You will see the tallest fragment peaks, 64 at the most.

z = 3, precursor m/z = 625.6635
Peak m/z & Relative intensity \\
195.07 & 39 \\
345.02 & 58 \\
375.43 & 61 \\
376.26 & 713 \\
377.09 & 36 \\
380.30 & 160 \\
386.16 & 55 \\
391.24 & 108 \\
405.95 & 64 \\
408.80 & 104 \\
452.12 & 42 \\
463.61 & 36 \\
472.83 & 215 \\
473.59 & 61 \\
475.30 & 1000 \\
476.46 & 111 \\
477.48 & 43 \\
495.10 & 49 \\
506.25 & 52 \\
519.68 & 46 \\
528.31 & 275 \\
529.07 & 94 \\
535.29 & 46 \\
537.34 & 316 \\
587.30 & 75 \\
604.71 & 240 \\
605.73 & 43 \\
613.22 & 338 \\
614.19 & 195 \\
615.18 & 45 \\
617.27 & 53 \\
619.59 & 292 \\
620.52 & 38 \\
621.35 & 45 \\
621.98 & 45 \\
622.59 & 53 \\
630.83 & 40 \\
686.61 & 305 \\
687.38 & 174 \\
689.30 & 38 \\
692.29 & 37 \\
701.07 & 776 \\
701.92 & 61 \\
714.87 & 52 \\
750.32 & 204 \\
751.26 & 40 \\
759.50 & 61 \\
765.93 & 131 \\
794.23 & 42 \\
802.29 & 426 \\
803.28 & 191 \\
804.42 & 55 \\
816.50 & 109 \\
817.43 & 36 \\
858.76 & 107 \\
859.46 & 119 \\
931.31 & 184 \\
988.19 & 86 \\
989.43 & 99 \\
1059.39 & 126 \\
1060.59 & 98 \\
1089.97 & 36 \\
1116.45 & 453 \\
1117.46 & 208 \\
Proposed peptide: [TMT6plex]-DWVGDEGAGHFVK[TMT6plex]
Confidence: confident
Close rivals: none close
Elemental formula: C80[13C]8H129N19[15N]2O24; Precursor mass error: -2.2 ppm; Cleavages seen: 8 of 12; Protein: 6-phosphogluconate dehydrogenase, decarboxylating (PGD, P52209); Precursor neutral mass: 1873.969 Da
Assignments: y(1)+ +K[TMT6plex] = 376.26; y(2)+ +V = 475.30; y(4)+ +HF = 759.50; y(4)++ = 380.30; y(5)+ +G = 816.50; y(5)++ = 408.80; y(7)++ +GA = 472.83; y(8)++ +E = 537.34; y(12)++ = 765.93; b(1)+ +[TMT6plex]-D = 345.02; b(5)+ = 802.29; b(6)+ +E = 931.31; b(7)+ +G = 988.19; b(8)+ +A = 1059.39; b(9)+ +G = 1116.45; b(11)++ +HF = 701.07; b(12)++ +V = 750.32; y(8)-H2O++ = 528.31; p-H2O+++ = 619.59; y(1)+ iso1 = 377.09; y(2)+ iso1 = 476.46; b(5)+ iso1 = 803.28; y(5)+ iso1 = 817.43; b(8)+ iso1 = 1060.59; b(9)+ iso1 = 1117.46

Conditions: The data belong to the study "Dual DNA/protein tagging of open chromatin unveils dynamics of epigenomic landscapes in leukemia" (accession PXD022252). The origin of the sample is Homo sapiens. Recorded for this sample: material: nuclear lysate; extract: streptavidin enrichment of biotin-tagged chromatin proteins. Protease: trypsin. Spectra from LTQ Orbitrap, fragmentation method CID. MS2 resolution: low (0.5 m/z tolerance).